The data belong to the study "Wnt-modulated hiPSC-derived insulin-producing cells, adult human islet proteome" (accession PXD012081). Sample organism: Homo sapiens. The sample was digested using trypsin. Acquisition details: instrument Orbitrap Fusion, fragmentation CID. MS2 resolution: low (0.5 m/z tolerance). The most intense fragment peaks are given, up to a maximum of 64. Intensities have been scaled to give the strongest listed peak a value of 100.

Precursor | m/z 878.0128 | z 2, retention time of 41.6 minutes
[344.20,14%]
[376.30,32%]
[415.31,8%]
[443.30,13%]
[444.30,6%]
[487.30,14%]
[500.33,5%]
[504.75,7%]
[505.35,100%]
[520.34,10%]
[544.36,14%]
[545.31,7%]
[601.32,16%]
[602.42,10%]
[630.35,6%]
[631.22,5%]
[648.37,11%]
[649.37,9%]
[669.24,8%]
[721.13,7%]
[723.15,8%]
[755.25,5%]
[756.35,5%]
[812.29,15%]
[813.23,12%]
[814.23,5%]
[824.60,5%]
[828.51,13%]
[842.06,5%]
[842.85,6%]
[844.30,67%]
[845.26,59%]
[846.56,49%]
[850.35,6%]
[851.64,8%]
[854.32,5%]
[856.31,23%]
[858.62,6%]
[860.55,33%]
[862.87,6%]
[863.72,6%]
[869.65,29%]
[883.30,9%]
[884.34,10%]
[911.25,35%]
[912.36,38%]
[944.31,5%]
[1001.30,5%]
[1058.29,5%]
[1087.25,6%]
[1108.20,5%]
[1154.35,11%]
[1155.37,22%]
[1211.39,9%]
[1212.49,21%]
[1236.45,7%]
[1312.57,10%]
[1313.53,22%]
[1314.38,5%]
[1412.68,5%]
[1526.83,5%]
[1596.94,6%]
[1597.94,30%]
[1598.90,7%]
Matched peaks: b1 344.20; y1 376.30; a2 415.31; b2 443.30; y3 520.34; b3 544.36; b4 601.32; y4-H2O 630.35; y4 648.37; b6 755.25; b7 812.29; y6 844.30; b8 911.25; y11 1211.39; y12 1312.57
Candidates:
  (tmt)-NVTGPGGVPVQGSK(tmt) | 0.99
Modified residues: a TMT 6/10/11-plex tag on the N-terminus and a TMT 6/10/11-plex tag on K14
Error: +1.0 ppm
Backbone bonds with an ion: 10 of 13
Protein match: Y-box-binding protein 1 (YBX1, P67809)
Protein positions: 124-137
Residues whose order the peaks leave open: P5-G6, P9-V10, G12-S13